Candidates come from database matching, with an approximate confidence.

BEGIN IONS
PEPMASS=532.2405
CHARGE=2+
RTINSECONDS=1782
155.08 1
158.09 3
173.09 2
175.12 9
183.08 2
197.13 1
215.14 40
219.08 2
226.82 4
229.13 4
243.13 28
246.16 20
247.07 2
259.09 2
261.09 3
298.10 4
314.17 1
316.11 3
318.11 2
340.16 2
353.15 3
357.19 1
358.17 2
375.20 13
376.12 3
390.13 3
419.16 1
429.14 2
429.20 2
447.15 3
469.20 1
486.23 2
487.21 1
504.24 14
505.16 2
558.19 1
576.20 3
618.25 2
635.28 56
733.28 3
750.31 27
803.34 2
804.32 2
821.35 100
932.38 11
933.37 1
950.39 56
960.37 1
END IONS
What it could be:
* IEADMEEAR (confidence 0.99)
Modified residues: none | Chemical formula: C42H70N12O18S | Theoretical neutral mass: 1062.4652 Da | Precursor error: +1.2 ppm
Peaks accounted for: y7 821.35, y8 950.39, y5 635.28, a2 215.14, b2 243.13, y6 750.31, y2 246.16, y4 504.24, y3 375.20, y8-H2O 932.38, y1 175.12, internal-EAD-H2O 298.10, y2-NH3 229.13, internal-ME 261.09, internal-MEE 390.13, internal-EADM 447.15, y1-NH3 158.09, internal-EAD 316.11, y6-NH3 733.28, internal-DME 376.12, y4-H2O 486.23, internal-ADM 318.11, y3-NH3 358.17, internal-DM 247.07, y7-NH3 804.32, internal-EE 259.09, y7-H2O 803.34, internal-DM-CO 219.08, internal-DMEE 505.16, y5-NH3 618.25, b4 429.20, y8-NH3 933.37, y4-NH3 487.21, b3 314.17, y3-H2O 357.19

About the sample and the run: Enzymatic digestion was performed using trypsin. Data were collected on Orbitrap Fusion Lumos.